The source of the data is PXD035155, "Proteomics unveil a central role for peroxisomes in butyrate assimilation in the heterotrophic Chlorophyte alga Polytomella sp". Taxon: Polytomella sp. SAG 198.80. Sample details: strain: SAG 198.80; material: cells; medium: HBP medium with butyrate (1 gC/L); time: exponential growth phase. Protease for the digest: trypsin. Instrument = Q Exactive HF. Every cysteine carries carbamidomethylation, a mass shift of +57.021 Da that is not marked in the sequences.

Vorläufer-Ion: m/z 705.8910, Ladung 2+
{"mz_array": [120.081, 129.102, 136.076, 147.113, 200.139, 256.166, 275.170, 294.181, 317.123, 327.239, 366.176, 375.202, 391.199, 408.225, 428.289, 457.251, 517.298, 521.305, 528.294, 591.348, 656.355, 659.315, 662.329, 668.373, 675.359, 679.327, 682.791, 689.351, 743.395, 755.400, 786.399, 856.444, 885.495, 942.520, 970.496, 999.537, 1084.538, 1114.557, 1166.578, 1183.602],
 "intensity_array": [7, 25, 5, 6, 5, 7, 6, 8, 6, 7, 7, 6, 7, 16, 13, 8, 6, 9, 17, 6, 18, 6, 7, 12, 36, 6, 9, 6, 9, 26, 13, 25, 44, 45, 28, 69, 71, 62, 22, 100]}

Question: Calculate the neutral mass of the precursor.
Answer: 1409.767 Da, obtained as 2 × (m/z − 1.00728).

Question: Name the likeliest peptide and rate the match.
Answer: VKVNNTSFINFK (confidence 0.99)

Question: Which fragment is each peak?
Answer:
1183.602  y10
1084.538  y9
970.496  y8
755.400  y6
129.102  y1-H2O
856.444  y7
1166.578  y10-NH3
656.355  y11(2+)
408.225  y3
668.373  y5
521.305  y4
743.395  b7
294.181  y2
120.081  imm F
327.239  b3
391.199  y3-NH3
375.202  internal-FIN
147.113  y1